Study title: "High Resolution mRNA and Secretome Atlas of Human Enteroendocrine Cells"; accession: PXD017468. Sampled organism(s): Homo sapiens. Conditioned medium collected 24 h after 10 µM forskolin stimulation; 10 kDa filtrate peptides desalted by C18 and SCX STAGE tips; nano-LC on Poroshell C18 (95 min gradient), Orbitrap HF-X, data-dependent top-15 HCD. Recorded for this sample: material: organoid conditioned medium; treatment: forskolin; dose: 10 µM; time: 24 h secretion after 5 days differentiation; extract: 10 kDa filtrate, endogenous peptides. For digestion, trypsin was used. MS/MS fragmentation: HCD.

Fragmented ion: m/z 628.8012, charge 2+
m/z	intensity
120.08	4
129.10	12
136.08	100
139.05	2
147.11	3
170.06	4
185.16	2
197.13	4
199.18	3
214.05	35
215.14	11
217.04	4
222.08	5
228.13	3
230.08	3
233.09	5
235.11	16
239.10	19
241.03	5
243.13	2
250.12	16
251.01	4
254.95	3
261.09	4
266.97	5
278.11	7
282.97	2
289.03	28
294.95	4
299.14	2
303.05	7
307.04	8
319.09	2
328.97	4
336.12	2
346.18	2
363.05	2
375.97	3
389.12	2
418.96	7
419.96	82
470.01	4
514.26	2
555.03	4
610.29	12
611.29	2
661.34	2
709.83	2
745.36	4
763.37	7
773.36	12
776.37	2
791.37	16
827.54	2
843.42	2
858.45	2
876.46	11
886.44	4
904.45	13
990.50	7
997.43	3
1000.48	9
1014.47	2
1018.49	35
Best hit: ELDRNYLNYG
Chance of being right: 0.99
PTMs: none
Elemental formula: C55H81N15O19
Calculated monoisotopic mass: 1255.5833 Da
Intensity explained: 49%
Cleavages seen: 5 of 9
Protein: Secretogranin-1 (CHGB, P05060)
Organism: Homo sapiens
Neutral mass: 1255.588 Da
Cleavage: one end was not made by the enzyme
Annotation: 136.08: immonium Y; 1018.49: b8+; 239.10: y2+; 791.37: b6+; 250.12: internal-NY-CO; 904.45: b7+; 773.36: b6-H2O+; 610.29: b5-H2O+; 215.14: a2+; 876.46: a7+; 1000.48: b8-H2O+; 990.50: a8+; 278.11: internal-NY; 763.37: a6+; 886.44: b7-H2O+; 997.43: y8-NH3+; 228.13: internal-LN; 514.26: b4+; 336.12: y3-NH3+; 1014.47: y8+; 243.13: b2+